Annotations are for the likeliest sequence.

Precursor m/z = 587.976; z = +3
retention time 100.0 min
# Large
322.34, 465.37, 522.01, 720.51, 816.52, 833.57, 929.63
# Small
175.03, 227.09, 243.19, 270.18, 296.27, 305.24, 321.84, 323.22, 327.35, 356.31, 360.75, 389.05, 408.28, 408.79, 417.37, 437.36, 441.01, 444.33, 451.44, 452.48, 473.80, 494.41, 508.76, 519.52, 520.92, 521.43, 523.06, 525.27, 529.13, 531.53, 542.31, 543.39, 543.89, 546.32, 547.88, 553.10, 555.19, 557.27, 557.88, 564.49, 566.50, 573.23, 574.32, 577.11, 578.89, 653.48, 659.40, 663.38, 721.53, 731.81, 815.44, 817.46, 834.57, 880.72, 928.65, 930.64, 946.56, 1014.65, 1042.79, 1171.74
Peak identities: y2 +FR (322.34), y4 +GD (494.41), y5++ +P (296.27), y6 +E (720.51), y7 +L (833.57), y7++ (417.37), y8 +L (946.56), y8++ (473.80), b3 +[TMTpro]-GYQ (653.48), b4 +Y (816.52), b5 +L (929.63), b6 +L (1042.79), b6++ (522.01), b7 +E (1171.74), y2-NH3 (305.24), y5-NH3 (574.32), y6 isotope (721.53), b4 isotope (817.46), y7 isotope (834.57), b5 isotope (930.64)
Interpretation: [TMTpro]-GYQYLLEPGDFR [99%]
PTMs: a TMTpro tag on the N-terminus; Monoisotopic mass: 1760.9058 Da; Explained intensity: 62%; Bonds covered: 7 of 11; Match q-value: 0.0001; Protein: Beta-crystallin B1 (Crybb1, Q9WVJ5); Position in protein: 201-212; Residues whose order the peaks leave open: G1-Q3, G9-D10, F11-R12

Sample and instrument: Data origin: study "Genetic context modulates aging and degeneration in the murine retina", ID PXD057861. Taxonomy: Mus musculus. Enzyme: trypsin. Note that the data were acquired on Orbitrap Eclipse with CID fragmentation. Fragments were measured at unit resolution, so match them within 0.5 m/z.